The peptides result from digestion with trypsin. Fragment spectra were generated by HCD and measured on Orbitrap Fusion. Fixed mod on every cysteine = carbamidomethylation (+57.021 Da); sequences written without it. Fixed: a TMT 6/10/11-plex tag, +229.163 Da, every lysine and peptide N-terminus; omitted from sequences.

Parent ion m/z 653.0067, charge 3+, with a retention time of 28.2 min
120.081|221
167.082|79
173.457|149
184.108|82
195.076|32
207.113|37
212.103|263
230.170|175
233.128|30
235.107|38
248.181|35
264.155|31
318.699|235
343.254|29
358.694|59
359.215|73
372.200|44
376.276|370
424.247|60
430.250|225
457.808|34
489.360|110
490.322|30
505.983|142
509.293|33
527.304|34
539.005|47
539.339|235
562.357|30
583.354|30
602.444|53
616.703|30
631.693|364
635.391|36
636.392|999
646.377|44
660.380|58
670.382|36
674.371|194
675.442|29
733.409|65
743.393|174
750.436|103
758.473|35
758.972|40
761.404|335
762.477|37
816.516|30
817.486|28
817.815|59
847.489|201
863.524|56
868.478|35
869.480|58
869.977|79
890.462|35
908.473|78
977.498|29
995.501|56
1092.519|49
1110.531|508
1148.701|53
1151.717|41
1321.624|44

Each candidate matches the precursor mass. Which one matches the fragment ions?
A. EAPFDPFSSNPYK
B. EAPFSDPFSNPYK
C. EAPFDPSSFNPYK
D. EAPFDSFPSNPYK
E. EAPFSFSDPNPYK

E
Matched b and y ions: 10 for A, 11 for B, 10 for C, 10 for D and 16 for E.

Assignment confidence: near certain
Explained peaks:
m/z 120.08: immonium F
m/z 184.11: int. PN-CO
m/z 207.11: int. FS-CO
m/z 212.10: int. PN
m/z 230.17: cleaved tag
m/z 235.11: int. FS
m/z 318.70: y(3)^2+
m/z 359.22: b(1)
m/z 376.28: y(1)
m/z 424.25: y(5)^2+
m/z 430.25: b(2)
m/z 509.29: b(3)-H2O
m/z 527.30: b(3)
m/z 539.34: y(2)
m/z 636.39: y(3)
m/z 646.38: a(4)
m/z 674.37: b(4)
m/z 733.41: y(4)-NH3
m/z 743.39: b(5)-H2O
m/z 750.44: y(4)
m/z 761.40: b(5)
m/z 847.49: y(5)
m/z 890.46: b(6)-H2O
m/z 908.47: b(6)
m/z 977.50: b(7)-H2O
m/z 995.50: b(7)
m/z 1092.52: b(8)-H2O
m/z 1110.53: b(8)
m/z 1321.62: b(10)